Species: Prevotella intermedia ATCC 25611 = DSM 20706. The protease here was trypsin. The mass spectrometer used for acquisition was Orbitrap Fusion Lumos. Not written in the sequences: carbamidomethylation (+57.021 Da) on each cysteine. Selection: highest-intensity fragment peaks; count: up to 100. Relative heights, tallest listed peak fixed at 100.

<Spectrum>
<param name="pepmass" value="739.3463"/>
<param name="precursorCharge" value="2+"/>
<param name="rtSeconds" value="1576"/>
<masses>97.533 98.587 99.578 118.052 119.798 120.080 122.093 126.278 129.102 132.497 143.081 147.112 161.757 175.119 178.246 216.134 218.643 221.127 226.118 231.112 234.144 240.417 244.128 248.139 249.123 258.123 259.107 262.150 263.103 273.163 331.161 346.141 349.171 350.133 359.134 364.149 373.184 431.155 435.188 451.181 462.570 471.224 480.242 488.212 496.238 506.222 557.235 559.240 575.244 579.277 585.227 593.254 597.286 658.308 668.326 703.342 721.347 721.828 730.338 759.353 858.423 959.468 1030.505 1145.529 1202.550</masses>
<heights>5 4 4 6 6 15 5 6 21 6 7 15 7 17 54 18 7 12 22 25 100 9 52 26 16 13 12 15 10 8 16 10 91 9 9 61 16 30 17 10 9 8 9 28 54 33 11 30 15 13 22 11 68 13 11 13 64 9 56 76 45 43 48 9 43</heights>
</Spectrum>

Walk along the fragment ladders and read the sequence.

At charge 2+, a precursor m/z of 739.3463 gives a neutral mass of 1476.678 Da.

y series, read from the C-terminus, starting from water plus a proton (19.018):
y1 175.119: +156.101 = R
y2 262.150: +87.031 = S
y4 559.240: +297.090 = a mass that would fit C(+57.02) + H
y5 658.308: +99.068 = V
y6 759.353: +101.045 = T
y7 858.423: +99.070 = V
y8 959.468: +101.045 = T
y9 1030.505: +71.037 = A
y10 1145.529: +115.024 = D
y11 1202.550: +57.021 = G
From the final y ion to the whole peptide (MH+): 275.14 = a mass that would fit F + Q, or K + M(+15.99)

Combined: <gap 275.14>GDATVTV<gap 297.090>SR. These steps give only the mass of each gap.

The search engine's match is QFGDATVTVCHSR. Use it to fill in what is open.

- QF: calculated 275.127, observed 275.14
- C[+57.0215]H: calculated 297.090, observed 297.090
Total: 1476.678 Da calculated, 1476.678 Da from the precursor.

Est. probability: 99%
Annotated peaks: 120.080 = F immonium, 175.119 = y(1), 248.139 = a(2), 258.123 = b(2)-H2O, 259.107 = b(2)-NH3, 262.150 = y(2), 431.155 = b(4)-NH3, 480.242 = y(8)(2+), 559.240 = y(4), 658.308 = y(5), 730.338 = p-H2O(2+), 759.353 = y(6), 858.423 = y(7), 959.468 = y(8), 1030.505 = y(9), 1145.529 = y(10), 1202.550 = y(11)